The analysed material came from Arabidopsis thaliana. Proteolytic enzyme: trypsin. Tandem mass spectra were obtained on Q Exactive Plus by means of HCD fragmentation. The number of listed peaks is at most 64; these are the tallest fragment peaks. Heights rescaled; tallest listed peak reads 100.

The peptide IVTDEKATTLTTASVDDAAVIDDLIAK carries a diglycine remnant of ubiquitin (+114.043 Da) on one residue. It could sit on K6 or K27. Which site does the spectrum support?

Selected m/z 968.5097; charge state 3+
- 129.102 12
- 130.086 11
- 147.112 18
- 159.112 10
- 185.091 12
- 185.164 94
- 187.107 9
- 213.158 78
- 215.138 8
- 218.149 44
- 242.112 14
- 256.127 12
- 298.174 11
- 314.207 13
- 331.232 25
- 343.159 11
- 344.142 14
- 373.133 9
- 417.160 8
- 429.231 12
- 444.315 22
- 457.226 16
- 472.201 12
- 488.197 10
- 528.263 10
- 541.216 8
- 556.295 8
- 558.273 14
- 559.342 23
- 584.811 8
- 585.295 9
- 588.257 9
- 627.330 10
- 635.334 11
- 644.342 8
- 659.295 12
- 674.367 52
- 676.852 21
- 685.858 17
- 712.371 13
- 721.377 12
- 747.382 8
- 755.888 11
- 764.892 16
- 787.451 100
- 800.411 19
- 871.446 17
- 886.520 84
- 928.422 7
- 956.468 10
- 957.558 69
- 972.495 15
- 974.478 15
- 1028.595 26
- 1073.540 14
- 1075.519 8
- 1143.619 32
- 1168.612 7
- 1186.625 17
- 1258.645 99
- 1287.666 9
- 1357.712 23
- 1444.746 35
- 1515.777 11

For y7 at 787.451, y8 at 886.520 and y12 at 1258.645, K6 gives a match and placement on K27 gives none. IVTDEK[GG]ATTLTTASVDDAAVIDDLIAK, modified at K6.

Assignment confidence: confident
Annotation:
129.102: y1-H2O
130.086: y1-NH3
147.112: y1
159.112: int. SV-CO
185.164: a2
187.107: int. SV
213.158: b2
215.138: int. TL
218.149: y2
314.207: b3
331.232: y3
344.142: int. IDD
373.133: int. DDAA
417.160: int. SVDD
429.231: b4
444.315: y4
457.226: int. IDDL
558.273: b5
559.342: y5
584.811: b10-H2O^2
588.257: int. TDEK[GG]
635.334: b11-H2O^2
644.342: b11^2
674.367: y6
685.858: b12-H2O^2
721.377: b13-H2O^2
764.892: b14-H2O^2
787.451: y7
800.411: b6
871.446: b7
886.520: y8
957.558: y9
972.495: b8
1028.595: y10
1073.540: b9
1143.619: y11
1168.612: b10-H2O
1186.625: b10
1258.645: y12
1287.666: b11
1357.712: y13
1444.746: y14
1515.777: y15